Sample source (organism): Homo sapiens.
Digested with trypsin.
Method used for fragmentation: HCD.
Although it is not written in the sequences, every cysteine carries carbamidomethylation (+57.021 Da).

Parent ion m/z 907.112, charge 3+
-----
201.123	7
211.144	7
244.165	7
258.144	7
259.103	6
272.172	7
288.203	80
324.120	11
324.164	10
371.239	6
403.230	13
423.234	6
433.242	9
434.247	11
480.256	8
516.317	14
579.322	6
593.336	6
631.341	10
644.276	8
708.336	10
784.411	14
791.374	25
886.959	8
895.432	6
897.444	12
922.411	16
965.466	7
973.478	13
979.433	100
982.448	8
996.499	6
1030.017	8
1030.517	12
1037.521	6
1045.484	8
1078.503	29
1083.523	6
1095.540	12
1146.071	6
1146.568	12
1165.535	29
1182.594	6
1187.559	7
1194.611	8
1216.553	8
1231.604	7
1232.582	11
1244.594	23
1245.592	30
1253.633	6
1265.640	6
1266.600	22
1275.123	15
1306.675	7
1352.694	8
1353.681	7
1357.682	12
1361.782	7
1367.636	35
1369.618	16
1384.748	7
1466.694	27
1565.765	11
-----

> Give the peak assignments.
y2 +IR 288.20, y3 +D 403.23, y4 +I 516.32, y5 +D 631.34, y6 +C 791.37, y7 +M 922.41, y8 +G 979.43, y9 +V 1078.50, y10 +S 1165.54, y12 +TT 1367.64, y13 +V 1466.69, y14 +V 1565.77, y16(2+) +SH 895.43, y18(2+) +GV 973.48, y19(2+) +L 1030.02, y20(2+) +M 1095.54, y21(2+) +T 1146.07, y23(2+) +GN 1231.60, y24(2+) +S 1275.12, b3 +GLS 258.14, b13 1253.63, b14 +V 1352.69, b24(2+) 1216.55, b7-17 644.28, internal LS 201.12, internal SGN 259.10, internal VSHV 423.23, y19(2+) M+1 1030.52, y21(2+) M+1 1146.57

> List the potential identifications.
  GLSGNTMLGVSHVVTTSVGMCDIDIR (confident)

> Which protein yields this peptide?
Actin-like protein 6A (ACTL6A, O96019), residues 316 to 341.

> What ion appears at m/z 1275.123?
m/z 1275.123 corresponds to y24(2+), i.e. the last 24 residues (SGNTMLGVSHVVTTSVGMCDIDIR), charge 2+.